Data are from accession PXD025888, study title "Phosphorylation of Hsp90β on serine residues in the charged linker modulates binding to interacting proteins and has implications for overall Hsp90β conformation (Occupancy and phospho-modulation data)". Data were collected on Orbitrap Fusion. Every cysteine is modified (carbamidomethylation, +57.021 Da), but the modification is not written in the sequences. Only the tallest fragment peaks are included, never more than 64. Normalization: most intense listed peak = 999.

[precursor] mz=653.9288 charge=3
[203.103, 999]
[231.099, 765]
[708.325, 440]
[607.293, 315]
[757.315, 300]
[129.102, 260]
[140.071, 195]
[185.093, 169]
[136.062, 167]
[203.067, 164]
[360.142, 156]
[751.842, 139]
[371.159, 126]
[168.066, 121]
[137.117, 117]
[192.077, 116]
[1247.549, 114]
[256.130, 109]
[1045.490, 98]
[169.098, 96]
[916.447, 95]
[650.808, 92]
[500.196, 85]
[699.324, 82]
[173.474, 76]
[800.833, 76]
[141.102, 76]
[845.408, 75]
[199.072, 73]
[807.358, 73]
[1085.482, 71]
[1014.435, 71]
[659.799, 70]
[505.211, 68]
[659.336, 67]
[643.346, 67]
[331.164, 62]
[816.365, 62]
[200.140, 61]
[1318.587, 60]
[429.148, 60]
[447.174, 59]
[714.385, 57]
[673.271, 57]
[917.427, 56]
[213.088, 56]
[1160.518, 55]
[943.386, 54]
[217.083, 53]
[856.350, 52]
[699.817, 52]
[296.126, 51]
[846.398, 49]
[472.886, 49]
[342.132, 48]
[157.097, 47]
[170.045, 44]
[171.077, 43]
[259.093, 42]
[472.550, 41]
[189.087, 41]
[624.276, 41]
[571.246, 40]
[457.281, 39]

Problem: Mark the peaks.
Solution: 429.148 is y3; 500.196 is y4; 757.315 is y6; 943.386 is y8; 1014.435 is y9; 673.271 is y12(2+); 800.833 is y15(2+); 231.099 is b2; 360.142 is b3; 447.174 is b4; 203.067 is y2-H3PO4; 331.164 is y3-H3PO4; 659.336 is y6-H3PO4; 845.408 is y8-H3PO4; 916.447 is y9-H3PO4; 1045.490 is y10-H3PO4; 1160.518 is y11-H3PO4; 1247.549 is y12-H3PO4; 624.276 is y12-H3PO4(2+); 1318.587 is y13-H3PO4; 659.799 is y13-H3PO4(2+); 708.325 is y14-H3PO4(2+); 751.842 is y15-H3PO4(2+); 816.365 is y16-H3PO4(2+); 856.350 is y16-H2O(2+); 213.088 is b2-H2O; 342.132 is b3-H2O; 203.103 is a2; 141.102 is int. PA-CO; 157.097 is int. SP-CO; 169.098 is int. PA; 185.093 is int. SP; 189.087 is int. ES-CO; 199.072 is int. ES-H2O; 200.140 is int. AK; 217.083 is int. ES; 256.130 is int. SPA; 259.093 is int. EE; 371.159 is int. PASD; 457.281 is int. KEAK; 571.246 is int. PASDEA; 846.398 is y8-H3PO4 isotope

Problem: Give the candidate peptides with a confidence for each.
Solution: TEESPASDEAGEKEAKS(+79.97)D - 0.99